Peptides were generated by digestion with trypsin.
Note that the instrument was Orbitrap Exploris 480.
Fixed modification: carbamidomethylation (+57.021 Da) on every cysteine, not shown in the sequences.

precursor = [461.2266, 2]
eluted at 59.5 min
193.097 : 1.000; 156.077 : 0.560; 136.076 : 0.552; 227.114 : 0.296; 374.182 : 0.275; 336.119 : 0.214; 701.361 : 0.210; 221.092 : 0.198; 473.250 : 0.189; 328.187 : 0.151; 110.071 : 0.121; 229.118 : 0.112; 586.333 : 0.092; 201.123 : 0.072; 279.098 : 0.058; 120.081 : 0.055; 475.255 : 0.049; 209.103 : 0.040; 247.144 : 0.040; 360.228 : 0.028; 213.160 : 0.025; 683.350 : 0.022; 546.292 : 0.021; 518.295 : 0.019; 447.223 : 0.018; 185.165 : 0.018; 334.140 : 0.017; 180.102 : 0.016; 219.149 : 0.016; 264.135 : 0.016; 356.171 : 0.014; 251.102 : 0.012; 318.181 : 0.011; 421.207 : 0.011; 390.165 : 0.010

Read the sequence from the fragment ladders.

Precursor: m/z 461.2266; charge: 2+; neutral mass: 920.439 Da.

The y series is read from the C-terminus and starts from water plus a proton (19.018):
y1 156.077: +137.059 = H
y2 227.114: +71.037 = A
y3 374.182: +147.068 = F
y4 473.250: +99.068 = V
y5 586.333: +113.083 = L/I
y6 701.361: +115.028 = D
Step from the final y ion to the whole peptide (MH+): 220.08 = a gap, perhaps G + Y

b series (read from the N-terminus; start 1.007, a proton):
b2 221.092: +220.085 = a gap, perhaps G + Y
b3 336.119: +115.027 = D

That gives [220.085 Da]DLVFAH; these steps do not settle the rest. Each L may be isoleucine.

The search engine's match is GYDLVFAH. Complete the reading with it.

GY accounts for the 220.085 gap (calc. 220.085).
The whole peptide comes to 920.439 Da, against 920.439 measured.

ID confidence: firm, 99%
Fragment ions: 110.071 imm. H, 120.081 imm. F, 136.076 imm. Y, 156.077 y1, 185.165 internal LV-CO, 193.097 a2, 201.123 internal DL-CO, 209.103 y2-H2O, 213.160 internal LV, 219.149 internal VF-CO, 221.092 b2, 227.114 y2, 229.118 internal DL, 247.144 internal VF, 251.102 internal YD-CO, 279.098 internal YD, 318.181 internal VFA, 328.187 internal DLV, 336.119 b3, 356.171 y3-H2O, 360.228 internal LVF, 374.182 y3, 473.250 y4, 475.255 internal DLVF, 586.333 y5, 683.350 y6-H2O, 701.361 y6